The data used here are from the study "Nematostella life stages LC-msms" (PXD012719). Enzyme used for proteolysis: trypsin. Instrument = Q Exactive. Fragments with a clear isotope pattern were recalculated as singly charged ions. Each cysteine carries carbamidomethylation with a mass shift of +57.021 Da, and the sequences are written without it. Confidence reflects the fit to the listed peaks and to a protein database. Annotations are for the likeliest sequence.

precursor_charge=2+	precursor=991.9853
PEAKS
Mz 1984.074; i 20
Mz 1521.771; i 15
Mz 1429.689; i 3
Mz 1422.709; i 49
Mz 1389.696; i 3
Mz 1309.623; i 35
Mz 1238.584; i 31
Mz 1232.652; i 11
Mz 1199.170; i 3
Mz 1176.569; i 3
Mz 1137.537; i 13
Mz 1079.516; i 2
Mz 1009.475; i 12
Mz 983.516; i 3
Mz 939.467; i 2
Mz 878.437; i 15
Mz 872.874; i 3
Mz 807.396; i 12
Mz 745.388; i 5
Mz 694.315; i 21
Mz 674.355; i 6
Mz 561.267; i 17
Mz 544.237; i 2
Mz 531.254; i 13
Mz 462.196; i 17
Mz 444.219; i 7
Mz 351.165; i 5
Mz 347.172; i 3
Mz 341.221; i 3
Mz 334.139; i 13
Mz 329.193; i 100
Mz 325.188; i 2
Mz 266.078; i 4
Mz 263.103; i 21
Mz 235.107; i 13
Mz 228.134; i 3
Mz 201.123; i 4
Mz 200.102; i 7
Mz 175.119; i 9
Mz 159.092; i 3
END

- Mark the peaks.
  175.119 y1 +R, 329.193 y3 +PG, 444.219 y4 +D, 531.254 y5 +S, 694.315 y6 +Y, 807.396 y7 +L, 878.437 y8 +A, 1009.475 y9 +M, 1137.537 y10 +Q, 1238.584 y11 +T, 1309.623 y12 +A, 1422.709 y13 +L, 1521.771 y14 +V, 263.103 b2 +DF, 334.139 b3 +A, 462.196 b4 +Q, 561.267 b5 +V, 674.355 b6 +L, 745.388 b7 +A, 1176.569 b11, 544.237 b5-NH3, 235.107 a2, 200.102 internal AQ, 228.134 internal QV, 341.221 internal QVL, 347.172 internal FAQ

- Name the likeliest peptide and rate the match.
    DFAQVLATQMALYSDPGR: 0.99

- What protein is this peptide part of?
  Vesicle-associated membrane protein 7 (NEMVEDRAFT_v1g183227, A7RXX6), residues 106 to 123.